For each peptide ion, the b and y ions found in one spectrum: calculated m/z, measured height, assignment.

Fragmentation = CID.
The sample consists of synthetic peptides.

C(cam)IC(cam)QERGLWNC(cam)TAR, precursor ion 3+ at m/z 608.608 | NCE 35
  246.156  130 "y2+"
  274.122  50 "b2+"
  347.204  20 "y3+"
  404.182  20 "y6++"
  424.181  20 "b6++"
  434.153  30 "b3+"
  452.692  20 "b7++"
  507.234  60 "y4+"
  509.234  30 "b8++"
  562.211  20 "b4+"
  567.285  60 "y9++"
  621.277  90 "y5+"
  631.807  40 "y10++"
  659.295  20 "b10++"
  695.836  150 "y11++"
  775.851  999 "y12++"
  807.357  100 "y6+"
  832.393  30 "y13++"
  847.355  10 "b6+"
  904.376  10 "b7+"
  1017.460  30 "b8+"

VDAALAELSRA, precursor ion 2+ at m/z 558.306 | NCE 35
  215.103  45 "b2+"
  246.156  182 "y2+"
  286.140  45 "b3+"
  333.188  227 "y3+"
  357.177  91 "b4+"
  446.272  182 "y4+"
  470.261  318 "b5+"
  513.783  999 "b10++"
  541.298  227 "b6+"
  575.315  318 "y5+"
  646.352  500 "y6+"
  670.341  136 "b7+"
  759.436  227 "y7+"
  783.425  318 "b8+"
  870.457  182 "b9+"
  901.510  91 "y9+"

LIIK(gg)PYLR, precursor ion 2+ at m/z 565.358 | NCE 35
  175.119  100 "y1+"
  227.175  110 "b2+"
  288.203  100 "y2+"
  291.702  30 "b4++"
  340.259  40 "b3+"
  395.732  60 "y5++"
  451.266  50 "y3+"
  452.274  999 "y6++"
  478.302  80 "b7++"
  508.816  609 "y7++"
  548.319  839 "y4+"
  582.397  210 "b4+"
  679.450  60 "b5+"
  790.457  250 "y5+"
  842.513  30 "b6+"
  903.541  250 "y6+"
  955.598  110 "b7+"

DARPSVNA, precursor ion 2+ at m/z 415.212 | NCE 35
  187.071  90 "b2+"
  204.098  190 "y2+"
  303.166  30 "y3+"
  313.666  30 "b6++"
  343.172  280 "b3+"
  370.688  999 "b7++"
  487.251  240 "y5+"
  527.257  40 "b5+"
  626.326  470 "b6+"
  643.352  40 "y6+"
  740.369  120 "b7+"

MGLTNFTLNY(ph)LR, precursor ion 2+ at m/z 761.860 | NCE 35
  288.203  110 "y2+"
  302.153  30 "b3+"
  403.201  110 "b4+"
  430.207  40 "y6++"
  503.742  80 "y7++"
  517.244  130 "b5+"
  531.233  210 "y3+"
  560.763  40 "y8++"
  611.287  200 "y9++"
  645.276  440 "y4+"
  664.312  150 "b6+"
  667.829  180 "y10++"
  696.340  120 "y11++"
  859.407  999 "y6+"
  878.444  70 "b8+"
  992.487  90 "b9+"
  1006.476  500 "y7+"
  1120.519  430 "y8+"
  1221.566  190 "y9+"
  1235.517  100 "b10+"
  1334.650  20 "y10+"
  1348.601  90 "b11+"
  1391.672  30 "y11+"